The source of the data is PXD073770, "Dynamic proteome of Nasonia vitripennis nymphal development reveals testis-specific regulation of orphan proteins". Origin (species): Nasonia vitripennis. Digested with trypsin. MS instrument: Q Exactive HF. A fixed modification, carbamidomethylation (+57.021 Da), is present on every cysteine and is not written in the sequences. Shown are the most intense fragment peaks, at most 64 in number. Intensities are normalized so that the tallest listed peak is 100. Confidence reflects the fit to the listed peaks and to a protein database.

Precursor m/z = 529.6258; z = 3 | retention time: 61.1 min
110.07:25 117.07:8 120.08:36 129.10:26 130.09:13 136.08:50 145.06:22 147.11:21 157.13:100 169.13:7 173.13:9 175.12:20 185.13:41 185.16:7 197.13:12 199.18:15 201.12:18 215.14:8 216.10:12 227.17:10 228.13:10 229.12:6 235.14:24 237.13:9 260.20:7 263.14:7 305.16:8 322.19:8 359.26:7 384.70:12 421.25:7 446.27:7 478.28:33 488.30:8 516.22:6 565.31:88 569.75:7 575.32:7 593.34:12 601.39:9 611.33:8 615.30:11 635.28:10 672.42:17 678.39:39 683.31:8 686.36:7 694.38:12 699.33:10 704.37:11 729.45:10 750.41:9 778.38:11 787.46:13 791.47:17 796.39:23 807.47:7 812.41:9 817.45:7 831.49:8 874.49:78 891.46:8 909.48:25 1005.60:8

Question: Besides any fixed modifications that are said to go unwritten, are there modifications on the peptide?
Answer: No, nothing to report.

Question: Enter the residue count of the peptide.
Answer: 15 amino acid residues.

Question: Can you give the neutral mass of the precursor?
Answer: It is 1585.856 Da, since (m/z − 1.00728) × 3 gives that value.

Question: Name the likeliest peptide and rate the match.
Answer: SGATQHTLLLSGVFR, 99%

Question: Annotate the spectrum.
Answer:
Imm-H	110.07
a2	117.07
Imm-F	120.08
b2	145.06
y1	175.12
b3	216.10
y2-NH3	305.16
y2	322.19
y3	421.25
y4	478.28
y5	565.31
y6	678.39
b7	683.31
b8-H2O	778.38
y7	791.47
b8	796.39
b9-H2O	891.46
b9	909.48
y9	1005.60
Another precursor seems to contribute: HPDADVM(ox)ITFASLR, 3+, precursor 530.26. Ions: y4 446.27, y5 593.34, b6 635.28, y6 694.38, y7 807.47